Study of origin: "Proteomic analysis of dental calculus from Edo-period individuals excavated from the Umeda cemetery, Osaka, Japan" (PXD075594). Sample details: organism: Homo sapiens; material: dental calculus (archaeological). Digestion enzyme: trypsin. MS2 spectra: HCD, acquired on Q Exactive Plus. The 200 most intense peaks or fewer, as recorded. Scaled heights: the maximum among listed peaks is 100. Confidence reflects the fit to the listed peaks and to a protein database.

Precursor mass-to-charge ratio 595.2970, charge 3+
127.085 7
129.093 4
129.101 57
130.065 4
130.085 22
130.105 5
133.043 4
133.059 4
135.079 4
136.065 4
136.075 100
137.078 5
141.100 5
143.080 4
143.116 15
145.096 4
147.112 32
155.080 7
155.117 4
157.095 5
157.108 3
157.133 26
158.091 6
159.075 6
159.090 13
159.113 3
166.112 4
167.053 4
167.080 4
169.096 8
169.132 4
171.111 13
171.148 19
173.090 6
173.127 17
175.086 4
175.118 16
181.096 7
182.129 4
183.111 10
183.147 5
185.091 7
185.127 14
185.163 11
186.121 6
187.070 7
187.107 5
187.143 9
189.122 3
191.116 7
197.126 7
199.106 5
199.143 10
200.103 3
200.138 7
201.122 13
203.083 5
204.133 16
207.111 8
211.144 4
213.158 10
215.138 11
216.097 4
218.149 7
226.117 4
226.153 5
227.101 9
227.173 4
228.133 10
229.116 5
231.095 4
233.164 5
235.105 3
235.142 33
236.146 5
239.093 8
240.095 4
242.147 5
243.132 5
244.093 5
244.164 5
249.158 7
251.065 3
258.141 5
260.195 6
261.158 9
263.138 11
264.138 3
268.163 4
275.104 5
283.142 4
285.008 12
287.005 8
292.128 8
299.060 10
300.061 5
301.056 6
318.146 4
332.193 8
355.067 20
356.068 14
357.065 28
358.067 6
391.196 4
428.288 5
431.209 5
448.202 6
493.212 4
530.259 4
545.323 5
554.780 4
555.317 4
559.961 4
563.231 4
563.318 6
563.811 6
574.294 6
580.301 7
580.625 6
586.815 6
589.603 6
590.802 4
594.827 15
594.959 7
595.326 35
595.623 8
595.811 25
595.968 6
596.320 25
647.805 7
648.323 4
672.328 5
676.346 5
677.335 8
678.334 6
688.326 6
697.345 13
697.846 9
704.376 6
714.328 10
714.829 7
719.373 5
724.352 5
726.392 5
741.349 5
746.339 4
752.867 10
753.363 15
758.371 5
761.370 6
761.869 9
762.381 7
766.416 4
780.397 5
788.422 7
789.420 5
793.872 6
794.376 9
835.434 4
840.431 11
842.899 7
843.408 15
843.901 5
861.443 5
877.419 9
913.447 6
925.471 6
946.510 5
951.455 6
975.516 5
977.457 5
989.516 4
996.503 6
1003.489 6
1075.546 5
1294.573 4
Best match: VYQVNWFRKDEN(deam)GK
P(correct): 0.98
Runners-up: none
PTMs: deamidation on N12
Precursor error: +0.1 ppm
Matched intensity: 28%
Backbone bonds with an ion: 8 of 13
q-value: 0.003
Ion assignments: immonium Y 136.075; y1-H2O 129.101; a2 235.142; y1 147.112; y1-NH3 130.085; y2 204.133; y12-NH3++ iso1 753.363; immonium W 159.090; y11++ 697.345; b2 263.138; y12-NH3++ 752.867; y12++ iso1 761.869; y11++ iso1 697.846; y13++ 842.899; y10++ 647.805; y2-H2O 186.121; y12++ 761.370; y11-H2O++ 688.326; y4 448.202; y8-NH3 977.457; y2-NH3 187.107; b8-H2O 1075.546; b11-H2O++ 724.352; immonium Y iso1 137.078; y1-H2O iso1 130.105; a2 iso1 236.146; b3 391.196; y5 563.231